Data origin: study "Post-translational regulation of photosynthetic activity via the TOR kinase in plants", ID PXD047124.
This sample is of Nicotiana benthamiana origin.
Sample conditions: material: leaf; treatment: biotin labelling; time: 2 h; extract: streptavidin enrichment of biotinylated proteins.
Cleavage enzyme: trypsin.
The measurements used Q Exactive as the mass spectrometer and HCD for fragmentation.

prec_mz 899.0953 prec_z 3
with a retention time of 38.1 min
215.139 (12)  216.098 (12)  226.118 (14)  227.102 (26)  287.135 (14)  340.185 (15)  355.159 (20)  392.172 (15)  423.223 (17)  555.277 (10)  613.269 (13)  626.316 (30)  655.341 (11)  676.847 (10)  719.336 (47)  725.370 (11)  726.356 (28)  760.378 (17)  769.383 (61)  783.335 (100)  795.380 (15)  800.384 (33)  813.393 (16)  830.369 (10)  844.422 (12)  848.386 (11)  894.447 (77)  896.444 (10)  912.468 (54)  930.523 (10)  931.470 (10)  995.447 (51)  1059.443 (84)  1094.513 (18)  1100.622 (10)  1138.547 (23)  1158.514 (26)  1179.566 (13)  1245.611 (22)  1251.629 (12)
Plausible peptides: {"AFHEQLSVPEITNAVFEPSSM(ox)M(ox)AK": "fairly high, 90%"}
Mods: oxidation on M21 and oxidation on M22
Monoisotopic mass: 2694.2669 Da
Mass error: -1.1 ppm
Marked peaks:
internal IT: 215.139
internal TN: 216.098
internal PE: 227.102
internal TNA: 287.135
internal PEI: 340.185
y7++: 392.172
internal PEITN: 555.277
b5: 613.269
b11++: 626.316
b12++: 676.847
y7-CH4SO: 719.336
b6: 726.356
b14-H2O++: 760.378
b14++: 769.383
y7: 783.335
b7-H2O: 795.380
b7: 813.393
b8-H2O: 894.447
y9-CH4SO: 995.447
y9: 1059.443
y10-CH4SO: 1094.513
b10: 1138.547
y10: 1158.514
b11: 1251.629